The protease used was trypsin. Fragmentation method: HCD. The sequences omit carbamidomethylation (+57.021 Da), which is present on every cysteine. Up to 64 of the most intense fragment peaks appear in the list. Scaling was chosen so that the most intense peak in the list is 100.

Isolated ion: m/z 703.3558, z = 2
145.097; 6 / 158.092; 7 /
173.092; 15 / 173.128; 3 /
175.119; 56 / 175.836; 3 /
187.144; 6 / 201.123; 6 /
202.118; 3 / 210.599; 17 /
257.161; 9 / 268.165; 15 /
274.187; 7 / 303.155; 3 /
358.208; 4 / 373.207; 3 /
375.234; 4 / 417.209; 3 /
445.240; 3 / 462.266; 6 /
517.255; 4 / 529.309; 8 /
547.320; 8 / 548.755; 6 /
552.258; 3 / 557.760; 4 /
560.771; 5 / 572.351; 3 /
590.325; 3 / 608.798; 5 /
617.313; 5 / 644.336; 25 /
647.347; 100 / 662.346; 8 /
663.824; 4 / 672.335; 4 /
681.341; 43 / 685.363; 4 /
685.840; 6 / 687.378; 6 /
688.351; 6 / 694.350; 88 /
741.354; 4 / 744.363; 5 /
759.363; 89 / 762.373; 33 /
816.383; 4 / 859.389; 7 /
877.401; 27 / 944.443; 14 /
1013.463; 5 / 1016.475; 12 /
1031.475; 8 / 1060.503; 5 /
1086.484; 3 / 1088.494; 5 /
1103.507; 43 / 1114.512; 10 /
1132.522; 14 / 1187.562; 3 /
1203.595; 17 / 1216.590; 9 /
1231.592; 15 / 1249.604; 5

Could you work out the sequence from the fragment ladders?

A precursor at m/z 703.3558 with charge 2+ means a neutral mass of 1404.697 Da.

y-ion series, C-terminus onward, starting at 19.018 (water plus a proton):
y1 175.119: +156.101 = R
y2 274.187: +99.068 = V
y3 375.234: +101.047 = T
y4 462.266: +87.032 = S
y5 590.325: +128.059 = Q
y6 647.347: +57.022 = G
y7 762.373: +115.026 = D
y8 877.401: +115.028 = D
Last y ion to MH+: 528.30 = a gap of unknown composition

b series read N-terminus first; origin at a proton (1.007):
b2 173.092: +172.085 = a mass that would fit A + T
b4 373.207: +200.115 = a mass that would fit L/I + S, or T + V
b5 529.309: +156.102 = R
b6 644.336: +115.027 = D
b7 759.363: +115.027 = D
b8 816.383: +57.020 = G
b9 944.443: +128.060 = Q
b10 1031.475: +87.032 = S
b11 1132.522: +101.047 = T
b12 1231.592: +99.070 = V
(MH+ - H2O) less the final b ion: 156.10 = R

Together the steps give [172.085][200.115]RDDGQSTVR, with each open stretch written as its mass.

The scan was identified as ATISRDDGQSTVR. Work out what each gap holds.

172.085 = AT (calculated 172.085)
200.115 = IS (calculated 200.116)
Its calculated mass is 1404.696 Da, and the precursor gives 1404.697.

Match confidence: almost certain, 99%
Assigned peaks: 175.119 [y1+], 274.187 [y2+], 375.234 [y3+], 462.266 [y4+], 590.325 [y5+], 647.347 [y6+], 762.373 [y7+], 877.401 [y8+], 517.255 [y9++], 560.771 [y10++], 617.313 [y11++], 173.092 [b2+], 373.207 [b4+], 529.309 [b5+], 644.336 [b6+], 759.363 [b7+], 816.383 [b8+], 944.443 [b9+], 1031.475 [b10+], 1132.522 [b11+], 1231.592 [b12+], 158.092 [y1-NH3+], 257.161 [y2-NH3+], 358.208 [y3-NH3+], 445.240 [y4-NH3+], 744.363 [y7-H2O+], 859.389 [y8-H2O+], 1016.475 [y9-NH3+], 1103.507 [y10-NH3+], 552.258 [y10-NH3++], 1216.590 [y11-NH3+], 608.798 [y11-NH3++], 268.165 [b3-H2O+], 741.354 [b7-H2O+], 1013.463 [b10-H2O+], 1114.512 [b11-H2O+], 557.760 [b11-H2O++], 145.097 [a2+], 1203.595 [a12+], 694.350 [precursor-H2O++], 173.128 [int IS-CO], 201.123 [int IS]